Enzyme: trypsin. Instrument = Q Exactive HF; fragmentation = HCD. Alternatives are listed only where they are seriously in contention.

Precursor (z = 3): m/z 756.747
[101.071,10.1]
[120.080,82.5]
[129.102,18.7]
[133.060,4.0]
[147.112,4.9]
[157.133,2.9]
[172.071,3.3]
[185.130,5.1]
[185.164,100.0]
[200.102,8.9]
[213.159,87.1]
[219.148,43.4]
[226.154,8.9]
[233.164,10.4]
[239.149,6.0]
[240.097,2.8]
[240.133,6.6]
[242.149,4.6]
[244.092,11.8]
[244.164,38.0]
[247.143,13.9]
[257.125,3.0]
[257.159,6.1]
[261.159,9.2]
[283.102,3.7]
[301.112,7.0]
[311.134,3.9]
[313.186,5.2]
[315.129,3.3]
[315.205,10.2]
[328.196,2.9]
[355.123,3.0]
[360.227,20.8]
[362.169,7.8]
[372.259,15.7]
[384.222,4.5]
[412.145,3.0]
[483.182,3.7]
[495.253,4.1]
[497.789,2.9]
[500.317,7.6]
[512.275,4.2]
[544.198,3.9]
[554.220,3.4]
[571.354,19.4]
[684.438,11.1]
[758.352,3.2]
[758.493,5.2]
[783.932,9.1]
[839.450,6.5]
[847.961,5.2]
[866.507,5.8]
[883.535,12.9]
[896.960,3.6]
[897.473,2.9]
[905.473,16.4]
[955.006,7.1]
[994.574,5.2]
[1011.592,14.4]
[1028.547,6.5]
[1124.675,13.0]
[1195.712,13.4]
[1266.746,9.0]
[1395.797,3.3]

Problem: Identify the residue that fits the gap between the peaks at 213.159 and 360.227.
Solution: Gap 147.068: phenylalanine (F), residue mass 147.068.

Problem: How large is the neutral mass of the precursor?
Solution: A neutral mass of 2267.219 Da follows from (m/z − 1.00728) × 3.

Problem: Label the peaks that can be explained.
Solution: immonium Q (101.071), immonium F (120.080), y(1)-18 (129.102), y(1) (147.112), AL-28 internal (157.133), GN internal (172.071), AL internal (185.130), a(2) (185.164), QA internal (200.102), b(2) (213.159), FV-28 internal (219.148), y(2)-18 (226.154), LF-28 internal (233.164), y(4)-17(2+) (242.149), DQ internal (244.092), y(2) (244.164), FV internal (247.143), QQ internal (257.125), QK internal (257.159), LF internal (261.159), DQG internal (301.112), ALQ internal (313.186), NEA internal (315.129), AQK internal (328.196), b(3) (360.227), FVD internal (362.169), y(3) (372.259), AALQ internal (384.222), y(9)-17(2+) (497.789), y(4) (500.317), y(5) (571.354), y(6) (684.438), y(15)(2+) (783.932), y(16)-17(2+) (839.450), y(16)(2+) (847.961), y(8)-17 (866.507), y(8) (883.535), y(17)-17(2+) (896.960), y(17)(2+) (905.473), y(18)(2+) (955.006), y(9) (1011.592), y(19)(2+) (1028.547), y(10) (1124.675), y(11) (1195.712), y(12) (1266.746), y(13) (1395.797)

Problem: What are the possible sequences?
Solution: VLFVDQGNEAALQQALAQKPK
Certainty: firm, 99%

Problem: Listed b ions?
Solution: b2 and b3.

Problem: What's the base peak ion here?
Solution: m/z 185.164 is identified as a(2), representing the first 2 residues (VL), charge 1+, minus CO.

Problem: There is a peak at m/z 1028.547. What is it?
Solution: The identity of the m/z 1028.547 peak is y(19)(2+): the last 19 residues (FVDQGNEAALQQALAQKPK), charge 2+.